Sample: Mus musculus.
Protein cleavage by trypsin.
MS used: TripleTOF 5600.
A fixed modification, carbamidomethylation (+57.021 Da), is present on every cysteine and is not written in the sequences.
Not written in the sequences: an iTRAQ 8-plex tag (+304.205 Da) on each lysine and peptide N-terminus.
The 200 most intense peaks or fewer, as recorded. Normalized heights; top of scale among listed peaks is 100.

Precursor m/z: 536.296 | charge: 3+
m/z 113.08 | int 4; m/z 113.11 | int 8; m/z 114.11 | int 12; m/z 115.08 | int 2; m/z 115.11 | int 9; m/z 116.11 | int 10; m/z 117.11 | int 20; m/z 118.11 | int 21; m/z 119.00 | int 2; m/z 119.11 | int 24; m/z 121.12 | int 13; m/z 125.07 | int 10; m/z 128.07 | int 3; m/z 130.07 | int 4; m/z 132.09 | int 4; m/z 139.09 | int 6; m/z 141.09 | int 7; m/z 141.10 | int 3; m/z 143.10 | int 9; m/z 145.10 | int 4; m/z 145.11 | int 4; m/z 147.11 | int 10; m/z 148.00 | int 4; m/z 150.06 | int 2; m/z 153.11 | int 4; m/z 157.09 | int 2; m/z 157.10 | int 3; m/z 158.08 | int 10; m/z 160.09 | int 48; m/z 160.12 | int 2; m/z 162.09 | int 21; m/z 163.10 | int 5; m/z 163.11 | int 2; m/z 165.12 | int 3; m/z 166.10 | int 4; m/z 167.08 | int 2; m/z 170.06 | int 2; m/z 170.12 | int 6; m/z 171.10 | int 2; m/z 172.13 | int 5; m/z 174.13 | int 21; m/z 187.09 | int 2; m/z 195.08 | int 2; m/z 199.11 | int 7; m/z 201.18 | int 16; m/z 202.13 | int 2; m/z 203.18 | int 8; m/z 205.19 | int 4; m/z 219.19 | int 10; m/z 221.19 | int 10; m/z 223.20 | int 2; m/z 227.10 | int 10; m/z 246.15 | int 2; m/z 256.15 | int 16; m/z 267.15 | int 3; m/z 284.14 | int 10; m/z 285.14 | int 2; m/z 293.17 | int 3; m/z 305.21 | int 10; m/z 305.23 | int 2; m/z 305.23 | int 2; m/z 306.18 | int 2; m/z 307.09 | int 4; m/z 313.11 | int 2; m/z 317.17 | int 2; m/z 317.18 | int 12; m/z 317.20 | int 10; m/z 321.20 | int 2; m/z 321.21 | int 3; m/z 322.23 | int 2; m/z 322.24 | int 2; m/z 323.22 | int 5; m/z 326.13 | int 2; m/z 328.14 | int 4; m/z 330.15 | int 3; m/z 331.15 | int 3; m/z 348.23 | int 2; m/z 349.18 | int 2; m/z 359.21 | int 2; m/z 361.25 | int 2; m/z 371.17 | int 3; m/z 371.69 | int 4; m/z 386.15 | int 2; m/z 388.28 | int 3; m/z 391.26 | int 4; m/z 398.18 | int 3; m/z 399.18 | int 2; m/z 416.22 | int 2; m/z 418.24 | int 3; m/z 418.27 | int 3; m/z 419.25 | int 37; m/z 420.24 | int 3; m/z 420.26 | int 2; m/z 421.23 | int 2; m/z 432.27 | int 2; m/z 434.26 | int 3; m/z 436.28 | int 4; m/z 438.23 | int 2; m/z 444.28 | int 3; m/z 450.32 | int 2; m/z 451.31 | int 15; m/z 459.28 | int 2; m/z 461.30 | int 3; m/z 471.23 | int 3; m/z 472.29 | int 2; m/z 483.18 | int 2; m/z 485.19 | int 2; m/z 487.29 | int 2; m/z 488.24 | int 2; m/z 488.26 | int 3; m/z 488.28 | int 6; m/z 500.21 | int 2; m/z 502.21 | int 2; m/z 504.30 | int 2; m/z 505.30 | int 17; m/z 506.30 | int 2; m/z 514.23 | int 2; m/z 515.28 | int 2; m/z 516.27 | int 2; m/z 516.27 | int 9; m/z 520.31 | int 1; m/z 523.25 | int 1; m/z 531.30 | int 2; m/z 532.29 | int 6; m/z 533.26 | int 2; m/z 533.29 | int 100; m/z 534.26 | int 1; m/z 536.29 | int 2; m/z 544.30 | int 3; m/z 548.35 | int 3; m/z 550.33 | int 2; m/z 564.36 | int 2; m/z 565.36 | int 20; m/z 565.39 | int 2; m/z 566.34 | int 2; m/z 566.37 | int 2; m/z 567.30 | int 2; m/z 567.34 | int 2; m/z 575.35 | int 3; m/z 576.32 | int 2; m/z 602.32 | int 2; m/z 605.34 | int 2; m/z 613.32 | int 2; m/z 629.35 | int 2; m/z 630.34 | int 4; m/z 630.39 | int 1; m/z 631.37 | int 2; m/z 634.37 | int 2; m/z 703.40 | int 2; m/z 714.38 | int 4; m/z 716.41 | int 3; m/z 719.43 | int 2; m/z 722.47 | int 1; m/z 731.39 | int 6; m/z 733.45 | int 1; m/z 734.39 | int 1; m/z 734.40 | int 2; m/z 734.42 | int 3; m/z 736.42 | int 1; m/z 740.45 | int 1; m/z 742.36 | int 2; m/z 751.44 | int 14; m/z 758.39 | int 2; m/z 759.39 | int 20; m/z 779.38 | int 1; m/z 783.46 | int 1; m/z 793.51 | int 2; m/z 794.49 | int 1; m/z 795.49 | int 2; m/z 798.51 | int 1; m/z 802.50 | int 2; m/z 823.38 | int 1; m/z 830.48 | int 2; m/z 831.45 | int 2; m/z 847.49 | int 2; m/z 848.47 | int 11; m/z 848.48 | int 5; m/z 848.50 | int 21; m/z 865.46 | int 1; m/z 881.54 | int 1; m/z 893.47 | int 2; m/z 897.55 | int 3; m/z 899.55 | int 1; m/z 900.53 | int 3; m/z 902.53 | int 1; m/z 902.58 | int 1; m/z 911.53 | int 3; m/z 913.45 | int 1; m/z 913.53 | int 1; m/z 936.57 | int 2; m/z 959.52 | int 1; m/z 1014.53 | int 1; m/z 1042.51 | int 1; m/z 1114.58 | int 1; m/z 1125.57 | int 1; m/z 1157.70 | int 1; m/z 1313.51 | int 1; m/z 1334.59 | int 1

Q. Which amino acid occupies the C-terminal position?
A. Lysine, K.

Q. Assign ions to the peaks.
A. y1 451.31 | y2 565.36 | y3 751.44 | y4 848.50 | b1 419.25 | b2 533.29 | b3 630.34 | b4 759.39 | b6 1042.51 | y3-17 734.42 | y4-17 831.45 | y5-18 959.52 | b2-18 515.28 | b2-17 516.27 | b3-17 613.32 | b4-17 742.36 | a1 391.26 | a2 505.30 | a4 731.39 | int. PWN 398.18 | intact tag 305.21 | tag reporter 113.11 | tag reporter 114.11 | tag reporter 115.11 | tag reporter 116.11 | tag reporter 117.11 | tag reporter 118.11 | tag reporter 119.11 | tag reporter 121.12 | y2 iso1 566.37

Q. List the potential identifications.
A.
- NNPEPWNK	almost certain, 99%

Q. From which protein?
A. Cytochrome c oxidase subunit NDUFA4 (Ndufa4, Q62425), residues 49 to 56.